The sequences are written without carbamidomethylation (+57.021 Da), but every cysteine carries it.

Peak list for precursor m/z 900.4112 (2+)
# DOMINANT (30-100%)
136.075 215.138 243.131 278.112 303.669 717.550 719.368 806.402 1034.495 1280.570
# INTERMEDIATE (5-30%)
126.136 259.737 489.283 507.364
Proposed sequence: ELYNMDDLSPTSWTK
How sure: 90%
Other contenders: none
Modifications: none; Chemical formula: C79H118N18O28S; Calculated monoisotopic mass: 1798.8084 Da; Error: -0.3 ppm; Share of listed intensity explained: 67%; Bond coverage: 5 of 14; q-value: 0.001; Protein match: Sphingomyelin phosphodiesterase A (sgmA, Q55C09); Protein's organism: Dictyostelium discoideum; Observed mass: 1798.808 Da
What each peak is: 136.075 [Imm-Y], 215.138 [a(2)], 243.131 [b(2)], 278.112 [internal-YN], 719.368 [y(6)], 806.402 [y(7)], 1034.495 [y(9)], 1280.570 [y(11)]

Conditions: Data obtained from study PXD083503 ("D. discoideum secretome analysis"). The origin of the sample is Dictyostelium discoideum. The study asks which proteins starved Dictyostelium discoideum amoebae secrete, to list candidate bacteriolytic effectors acting against Pseudomonas aeruginosa. Secreted proteins from a cell-free supernatant of starved cells were identified by LC-MS/MS in a single run. Experimental condition: material: culture supernatant (secretome); treatment: starvation; time: 6 h; medium: phosphate buffer-sorbitol with 100 µM CaCl2. Protease used: trypsin. Spectra from Q Exactive.